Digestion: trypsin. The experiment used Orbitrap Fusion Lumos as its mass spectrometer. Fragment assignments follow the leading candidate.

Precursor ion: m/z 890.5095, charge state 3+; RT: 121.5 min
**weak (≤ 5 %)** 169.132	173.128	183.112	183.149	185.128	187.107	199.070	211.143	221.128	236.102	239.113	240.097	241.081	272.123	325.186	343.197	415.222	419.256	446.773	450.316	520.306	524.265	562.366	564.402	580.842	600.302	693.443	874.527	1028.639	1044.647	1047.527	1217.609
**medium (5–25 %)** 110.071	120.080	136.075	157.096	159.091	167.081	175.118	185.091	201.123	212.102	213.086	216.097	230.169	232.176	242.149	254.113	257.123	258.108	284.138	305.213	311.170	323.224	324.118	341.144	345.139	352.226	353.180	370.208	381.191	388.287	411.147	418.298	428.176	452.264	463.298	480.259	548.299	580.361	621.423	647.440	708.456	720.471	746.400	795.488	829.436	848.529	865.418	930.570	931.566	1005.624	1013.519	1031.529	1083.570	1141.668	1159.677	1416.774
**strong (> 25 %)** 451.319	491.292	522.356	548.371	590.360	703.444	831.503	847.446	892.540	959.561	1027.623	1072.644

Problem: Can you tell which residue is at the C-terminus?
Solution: That is lysine (K).

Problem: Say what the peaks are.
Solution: y1 = 451.32, y2 = 522.36, y3 = 621.42, y4 = 708.46, y5 = 795.49, y6 = 892.54, y6^2 = 446.77, y7 = 1005.62, b1 = 491.29, b2 = 590.36, b3 = 703.44, b4 = 831.50, b5 = 959.56, b6 = 1072.64, b7 = 1159.68, b9 = 1416.77, y6-H2O = 874.53, b7-H2O = 1141.67, a1 = 463.30, a2 = 562.37, a5 = 931.57, a6 = 1044.65, internal-PS-CO = 157.10, internal-PS-H2O = 167.08, internal-LS-CO = 173.13, internal-LS-H2O = 183.11, internal-LP-CO = 183.15, internal-PS = 185.09, internal-SV = 187.11, internal-LS = 201.12, internal-LP = 211.14, internal-SQ = 216.10, internal-QE-H2O = 240.10, internal-LQ = 242.15, internal-PSS-H2O = 254.11, internal-QQ = 257.12, internal-QE = 258.11, internal-PSS = 272.12, internal-SQE = 345.14, internal-LQQ = 370.21, imm F = 120.08, imm W = 159.09, whole tag = 305.21

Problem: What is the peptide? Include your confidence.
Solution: [TMTpro]-WVLQQLSQETFLPSSVAK[TMTpro] [secure]